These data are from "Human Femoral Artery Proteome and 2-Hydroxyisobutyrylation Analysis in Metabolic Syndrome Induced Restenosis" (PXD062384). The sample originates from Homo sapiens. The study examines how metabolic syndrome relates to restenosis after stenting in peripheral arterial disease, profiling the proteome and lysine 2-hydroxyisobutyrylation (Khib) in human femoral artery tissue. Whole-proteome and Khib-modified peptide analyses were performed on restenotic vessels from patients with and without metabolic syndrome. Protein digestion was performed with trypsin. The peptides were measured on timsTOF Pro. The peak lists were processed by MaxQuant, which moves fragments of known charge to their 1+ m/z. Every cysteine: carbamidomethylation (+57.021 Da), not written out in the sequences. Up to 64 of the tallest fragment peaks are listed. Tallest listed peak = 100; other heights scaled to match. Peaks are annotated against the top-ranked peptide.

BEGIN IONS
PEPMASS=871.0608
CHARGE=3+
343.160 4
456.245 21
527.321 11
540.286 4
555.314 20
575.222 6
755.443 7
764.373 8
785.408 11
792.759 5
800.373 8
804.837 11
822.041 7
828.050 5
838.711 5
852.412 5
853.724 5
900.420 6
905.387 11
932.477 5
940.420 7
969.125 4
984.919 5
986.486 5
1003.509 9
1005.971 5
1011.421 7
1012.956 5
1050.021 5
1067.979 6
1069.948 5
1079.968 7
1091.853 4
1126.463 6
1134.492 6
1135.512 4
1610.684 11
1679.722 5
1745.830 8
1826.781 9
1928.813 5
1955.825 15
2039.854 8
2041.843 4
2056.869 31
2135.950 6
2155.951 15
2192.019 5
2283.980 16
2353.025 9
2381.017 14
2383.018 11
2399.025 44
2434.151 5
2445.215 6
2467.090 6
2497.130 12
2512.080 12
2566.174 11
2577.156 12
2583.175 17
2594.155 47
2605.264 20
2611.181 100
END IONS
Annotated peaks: no ion series assigned
First choice: no confident match